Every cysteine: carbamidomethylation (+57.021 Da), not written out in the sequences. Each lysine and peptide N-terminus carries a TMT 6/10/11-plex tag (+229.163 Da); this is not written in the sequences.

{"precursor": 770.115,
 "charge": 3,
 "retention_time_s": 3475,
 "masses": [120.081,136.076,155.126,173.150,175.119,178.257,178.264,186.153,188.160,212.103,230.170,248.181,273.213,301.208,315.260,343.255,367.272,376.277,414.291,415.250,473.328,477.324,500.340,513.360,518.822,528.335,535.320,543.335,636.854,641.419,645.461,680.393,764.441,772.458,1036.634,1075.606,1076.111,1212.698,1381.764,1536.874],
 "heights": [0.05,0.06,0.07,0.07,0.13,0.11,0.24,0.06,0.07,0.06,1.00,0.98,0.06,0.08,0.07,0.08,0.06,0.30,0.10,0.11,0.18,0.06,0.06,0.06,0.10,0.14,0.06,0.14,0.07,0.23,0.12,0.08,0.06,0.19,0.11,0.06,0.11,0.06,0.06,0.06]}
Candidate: GQILMPNIGYGSN[+0.9840]KK (confidence 0.80); none of these (confidence 0.20)
Measured neutral mass: 2307.323 Da
Annotated peaks: 376.277 = y1; 367.272 = y2++; 1212.698 = y7; 1536.874 = y10; 415.250 = b2; 528.335 = b3; 641.419 = b4; 772.458 = b5; 500.340 = a3; 764.441 = precursor-NH3+++; 136.076 = imm(Y); 230.170 = whole tag

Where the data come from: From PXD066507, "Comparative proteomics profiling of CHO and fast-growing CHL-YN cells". Taxonomy: Cricetulus griseus. RIPA lysis, DTT/iodoacetamide, SP3 cleanup, on-bead trypsin digestion, TMT10plex labelling, pooling, basic reversed-phase fractionation into 24 fractions; nanoLC C18 90 min gradient, Orbitrap Fusion Lumos, data-dependent top-15 HCD MS2. Experimental condition: tmt channels: CHO-K1-IgG cells, CHL-YN-IgG cells, lung tissue (triplicates); fraction: 24. Digested with trypsin. The instrument was Orbitrap Fusion Lumos, and the fragmentation method was HCD.